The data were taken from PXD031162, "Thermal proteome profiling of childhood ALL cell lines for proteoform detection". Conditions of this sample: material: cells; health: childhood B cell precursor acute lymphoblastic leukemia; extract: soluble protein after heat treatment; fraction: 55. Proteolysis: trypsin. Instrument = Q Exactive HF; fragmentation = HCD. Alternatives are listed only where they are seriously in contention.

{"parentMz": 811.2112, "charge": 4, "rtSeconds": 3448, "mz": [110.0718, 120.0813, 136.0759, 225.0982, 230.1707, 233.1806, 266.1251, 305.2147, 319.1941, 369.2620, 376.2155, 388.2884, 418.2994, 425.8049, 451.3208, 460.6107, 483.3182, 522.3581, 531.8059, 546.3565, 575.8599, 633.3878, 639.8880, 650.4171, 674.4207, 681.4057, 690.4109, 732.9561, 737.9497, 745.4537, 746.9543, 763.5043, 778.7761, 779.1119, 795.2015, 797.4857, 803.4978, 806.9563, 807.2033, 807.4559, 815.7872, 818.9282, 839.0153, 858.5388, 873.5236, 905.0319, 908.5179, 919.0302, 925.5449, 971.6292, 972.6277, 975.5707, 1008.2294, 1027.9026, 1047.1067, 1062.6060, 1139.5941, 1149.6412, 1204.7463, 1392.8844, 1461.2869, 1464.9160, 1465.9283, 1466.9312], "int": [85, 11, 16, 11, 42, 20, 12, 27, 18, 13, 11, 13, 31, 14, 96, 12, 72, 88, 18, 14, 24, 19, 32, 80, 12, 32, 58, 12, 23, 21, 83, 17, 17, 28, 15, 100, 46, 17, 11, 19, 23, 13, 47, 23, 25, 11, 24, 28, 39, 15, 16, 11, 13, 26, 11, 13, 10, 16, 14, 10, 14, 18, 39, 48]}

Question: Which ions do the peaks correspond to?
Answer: 451.3208 [y1 +K(tmtpro)] | 522.3581 [y2 +A] | 650.4171 [y3 +Q] | 797.4857 [y4 +F] | 925.5449 [y5 +Q] | 1062.6060 [y6 +H] | 531.8059 [y6++] | 1149.6412 [y7 +S] | 818.9282 [y11++] | 369.2620 [b1++ +(tmtpro)-K(tmtpro)] | 425.8049 [b2++ +I] | 483.3182 [b3++ +D] | 575.8599 [b5++ +GQ] | 639.8880 [b6++ +Q] | 690.4109 [b7++ +T] | 746.9543 [b8++ +I] | 803.4978 [b9++ +I] | 839.0153 [b10++ +A] | 919.0302 [b11++ +C(cam)] | 975.5707 [b12++ +I] | 1047.1067 [b13++ +E(me)] | 815.7872 [b16+++ +SHQ] | 633.3878 [y3-NH3] | 908.5179 [y5-NH3] | 681.4057 [b7-H2O++] | 737.9497 [b8-H2O++] | 806.9563 [parent-NH3++++] | 225.0982 [internal SH] | 266.1251 [internal HQ] | 110.0718 [imm. H] | 120.0813 [imm. F] | 305.2147 [tag ion] | 807.2033 [parent-NH3++++ M+1] | 807.4559 [parent-NH3++++ M+2]

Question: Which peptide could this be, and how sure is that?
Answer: (tmtpro)-K(tmtpro)IDGQQTIIAC(cam)IE(me)SHQFQAK(tmtpro) (confidence 90%)

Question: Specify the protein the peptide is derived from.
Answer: F-actin-capping protein subunit alpha-2 (CAPZA2, P47755), residues 147 to 166.

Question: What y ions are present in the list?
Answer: y1, y2, y3, y4, y5, y6, y7 and y11.

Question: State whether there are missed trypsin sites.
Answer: 1 in total, after K1.